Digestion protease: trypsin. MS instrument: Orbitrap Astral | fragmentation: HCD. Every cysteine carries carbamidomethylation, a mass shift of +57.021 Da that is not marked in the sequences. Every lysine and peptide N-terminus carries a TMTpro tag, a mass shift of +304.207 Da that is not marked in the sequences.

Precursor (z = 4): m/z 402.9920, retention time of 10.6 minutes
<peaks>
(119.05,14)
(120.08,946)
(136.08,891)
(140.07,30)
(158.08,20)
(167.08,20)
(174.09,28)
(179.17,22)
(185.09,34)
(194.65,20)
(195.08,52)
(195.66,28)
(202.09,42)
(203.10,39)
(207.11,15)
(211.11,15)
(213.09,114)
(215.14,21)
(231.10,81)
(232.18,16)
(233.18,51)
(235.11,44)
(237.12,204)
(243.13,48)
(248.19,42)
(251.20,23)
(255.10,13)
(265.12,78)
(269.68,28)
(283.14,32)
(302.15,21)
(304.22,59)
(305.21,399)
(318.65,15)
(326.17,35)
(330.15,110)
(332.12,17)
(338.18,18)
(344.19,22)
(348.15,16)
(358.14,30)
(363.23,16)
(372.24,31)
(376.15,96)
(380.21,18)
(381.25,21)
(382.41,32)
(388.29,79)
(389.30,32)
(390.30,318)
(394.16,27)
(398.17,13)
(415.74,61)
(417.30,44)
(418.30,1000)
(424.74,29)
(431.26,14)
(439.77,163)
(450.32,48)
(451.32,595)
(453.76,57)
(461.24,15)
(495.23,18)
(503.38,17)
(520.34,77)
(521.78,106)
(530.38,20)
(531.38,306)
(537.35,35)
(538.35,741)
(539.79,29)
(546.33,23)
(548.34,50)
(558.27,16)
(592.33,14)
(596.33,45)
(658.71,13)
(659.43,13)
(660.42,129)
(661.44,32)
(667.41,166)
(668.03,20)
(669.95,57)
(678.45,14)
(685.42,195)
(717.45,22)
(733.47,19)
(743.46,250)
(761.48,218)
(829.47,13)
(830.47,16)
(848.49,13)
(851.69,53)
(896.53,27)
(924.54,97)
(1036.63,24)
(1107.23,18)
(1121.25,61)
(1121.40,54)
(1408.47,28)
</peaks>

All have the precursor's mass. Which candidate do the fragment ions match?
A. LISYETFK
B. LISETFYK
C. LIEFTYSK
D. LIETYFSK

LIETYFSK, candidate D. The b and y ions that match come to 5 for A, 6 for B, 8 for C and 12 for D.

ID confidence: confident, 99%
Peak labels: 120.08 immonium F; 136.08 immonium Y; 203.10 int(ET-CO); 207.11 int(FS-CO); 213.09 int(ET-H2O); 215.14 int(IE-CO); 231.10 int(ET); 235.11 int(FS); 237.12 int(TY-CO); 243.13 int(IE); 265.12 int(TY); 269.68 y2++; 305.21 tag ion; 376.15 int(ETY-H2O); 390.30 a1; 394.16 int(ETY); 398.17 int(YFS); 415.74 y4-H2O++; 418.30 b1; 424.74 y4++; 451.32 y1; 503.38 a2; 520.34 y2-H2O; 531.38 b2; 538.35 y2; 539.79 y6++; 596.33 y7++; 660.42 b3; 667.41 y3-H2O; 685.42 y3; 733.47 a4; 743.46 b4-H2O; 761.48 b4; 830.47 y4-H2O; 896.53 a5; 924.54 b5